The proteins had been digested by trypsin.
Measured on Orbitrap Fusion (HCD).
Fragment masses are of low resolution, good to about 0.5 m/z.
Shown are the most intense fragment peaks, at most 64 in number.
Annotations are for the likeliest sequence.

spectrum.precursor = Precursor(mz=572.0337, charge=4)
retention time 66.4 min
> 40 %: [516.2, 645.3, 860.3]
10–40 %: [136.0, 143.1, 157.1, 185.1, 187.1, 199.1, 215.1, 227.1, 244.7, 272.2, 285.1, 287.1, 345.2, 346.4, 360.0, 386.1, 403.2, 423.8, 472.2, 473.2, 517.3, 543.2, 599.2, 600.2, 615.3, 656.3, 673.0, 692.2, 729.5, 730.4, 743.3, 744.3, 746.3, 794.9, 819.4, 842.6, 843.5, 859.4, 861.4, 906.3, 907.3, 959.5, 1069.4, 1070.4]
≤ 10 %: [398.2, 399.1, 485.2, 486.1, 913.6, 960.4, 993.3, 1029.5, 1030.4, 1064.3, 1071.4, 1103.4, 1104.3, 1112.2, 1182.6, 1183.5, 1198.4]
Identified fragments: 136.0 Imm-Y, 272.2 y5²⁺, 285.1 b2-NH3, 386.1 b3-NH3, 403.2 b3, 472.2 y4, 516.2 b4, 517.3 b4 M+1, 543.2 y5, 645.3 b5, 656.3 y6, 744.3 b6, 819.4 y7, 859.4 b7, 906.3 y8, 1069.4 y9, 1070.4 y9 M+1, 1103.4 b9, 1104.3 b9 M+1, 1182.6 y10, 1183.5 y10 M+1
Best match: (ac)-MKTIEVDDELYSYIASHTK (confidence 90%)
Modified residues: acetylation on the N-terminus
Formula: C101H157N23O35S
Calculated monoisotopic mass: 2284.0933 Da
Backbone bonds with an ion: 12 of 18
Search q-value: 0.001